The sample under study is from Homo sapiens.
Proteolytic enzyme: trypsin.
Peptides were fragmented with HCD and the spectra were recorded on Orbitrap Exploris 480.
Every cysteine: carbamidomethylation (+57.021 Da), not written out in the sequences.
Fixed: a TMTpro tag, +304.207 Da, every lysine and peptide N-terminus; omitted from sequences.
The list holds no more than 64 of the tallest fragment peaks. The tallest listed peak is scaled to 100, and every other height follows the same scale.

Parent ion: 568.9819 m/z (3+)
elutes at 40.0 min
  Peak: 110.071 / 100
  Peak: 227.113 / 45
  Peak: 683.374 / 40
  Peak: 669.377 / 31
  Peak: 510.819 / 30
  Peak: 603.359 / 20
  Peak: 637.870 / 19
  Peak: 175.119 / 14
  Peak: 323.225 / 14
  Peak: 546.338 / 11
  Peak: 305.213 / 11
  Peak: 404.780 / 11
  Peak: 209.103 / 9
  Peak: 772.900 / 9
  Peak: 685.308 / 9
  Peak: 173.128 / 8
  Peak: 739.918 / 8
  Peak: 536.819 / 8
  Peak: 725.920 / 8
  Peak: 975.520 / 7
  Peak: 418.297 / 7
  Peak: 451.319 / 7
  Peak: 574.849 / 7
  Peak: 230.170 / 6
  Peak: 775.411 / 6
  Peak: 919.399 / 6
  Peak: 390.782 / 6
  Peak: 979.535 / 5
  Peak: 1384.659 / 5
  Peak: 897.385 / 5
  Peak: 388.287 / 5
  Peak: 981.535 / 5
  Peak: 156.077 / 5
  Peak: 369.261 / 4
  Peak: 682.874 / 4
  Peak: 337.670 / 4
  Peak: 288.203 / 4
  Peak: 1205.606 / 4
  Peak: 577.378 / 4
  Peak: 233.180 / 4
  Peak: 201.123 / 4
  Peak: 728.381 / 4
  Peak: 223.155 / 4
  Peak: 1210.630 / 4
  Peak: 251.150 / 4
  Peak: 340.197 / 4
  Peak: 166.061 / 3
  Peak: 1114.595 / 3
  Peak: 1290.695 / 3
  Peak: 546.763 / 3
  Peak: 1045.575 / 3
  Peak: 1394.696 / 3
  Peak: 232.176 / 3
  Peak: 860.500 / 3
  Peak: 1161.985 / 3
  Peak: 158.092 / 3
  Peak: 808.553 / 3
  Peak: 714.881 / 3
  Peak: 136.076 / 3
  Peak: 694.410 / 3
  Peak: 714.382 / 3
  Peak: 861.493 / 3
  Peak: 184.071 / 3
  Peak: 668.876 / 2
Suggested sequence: KAPDAGGCLHA (prob. 99%)
Mods: only the fixed ones | Chemical formula: C61[13C]14H123N17[15N]4O21S | Precursor error: -2.1 ppm | Share of listed intensity explained: 55% | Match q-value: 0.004 | Source protein: Fibrinogen beta chain (FGB, P02675) | Organism: Homo sapiens | Termini: one end was not made by the enzyme | Residues whose order the peaks leave open: P3-D4, H10-A11
Fragment matches: 227.113 y2; 340.197 y3; 685.308 y7; 897.385 y9; 369.261 b1^2+; 808.553 b2; 404.780 b2^2+; 510.819 b4^2+; 546.338 b5^2+; 574.849 b6^2+; 603.359 b7^2+; 683.374 b8^2+; 739.918 b9^2+; 209.103 y2-18; 223.155 internal LH-28; 251.150 internal LH; 110.071 immonium H; 305.213 tag ion